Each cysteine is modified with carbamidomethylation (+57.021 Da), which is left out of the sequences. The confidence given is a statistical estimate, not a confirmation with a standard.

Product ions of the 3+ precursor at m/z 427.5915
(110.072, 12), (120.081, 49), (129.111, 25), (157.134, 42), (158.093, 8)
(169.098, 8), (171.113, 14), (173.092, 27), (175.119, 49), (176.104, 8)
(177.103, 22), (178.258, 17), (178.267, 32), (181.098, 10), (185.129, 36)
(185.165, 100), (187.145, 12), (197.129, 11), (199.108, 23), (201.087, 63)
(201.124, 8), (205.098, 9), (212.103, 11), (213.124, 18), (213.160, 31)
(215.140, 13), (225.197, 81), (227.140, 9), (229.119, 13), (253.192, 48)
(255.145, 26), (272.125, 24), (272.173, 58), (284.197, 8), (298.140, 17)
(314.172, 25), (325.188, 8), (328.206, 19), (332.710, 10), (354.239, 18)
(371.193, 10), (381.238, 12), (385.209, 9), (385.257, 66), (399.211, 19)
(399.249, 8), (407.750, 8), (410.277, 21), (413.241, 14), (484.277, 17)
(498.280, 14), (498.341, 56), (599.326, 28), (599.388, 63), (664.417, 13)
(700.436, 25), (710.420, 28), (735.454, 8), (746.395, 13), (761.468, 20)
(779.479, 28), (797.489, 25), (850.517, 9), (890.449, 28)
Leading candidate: VIAEAPTTILPR - 0.99
Modifications: none | Chemical formula: C58H101N15O17 | Intensity explained: 43% | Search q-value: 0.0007 | Protein: Hypothetical conserved protein (RHE_PF00490, Q2JYF6) | Position in protein: 140-151 | Species: Rhizobium etli
Peak annotations: 185.165 (a2), 385.257 (y3), 599.388 (y5), 272.173 (y2), 498.341 (y4), 175.119 (y1), 213.160 (b2), 779.479 (y7-H2O), 255.145 (y2-NH3), 797.489 (y7), 314.172 (internal IAE), 700.436 (y6), 272.125 (internal AEA), 484.277 (b5), 298.140 (internal EAP), 413.241 (b4), 371.193 (internal APTT), 850.517 (y8-H2O), 385.209 (internal IAEA), 158.093 (y1-NH3), 284.197 (b3), 399.249 (y7^2)

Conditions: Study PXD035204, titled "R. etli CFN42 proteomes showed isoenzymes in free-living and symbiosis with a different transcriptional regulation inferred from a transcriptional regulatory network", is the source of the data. The sample was sourced from Rhizobium etli CFN 42. The sample: strain: CFN42; material: free-living cells; setting: free-living culture; time: 6 h growth; medium: minimal medium with ammonium chloride and succinate. Protein cleavage by trypsin. Acquisition: HCD on LTQ.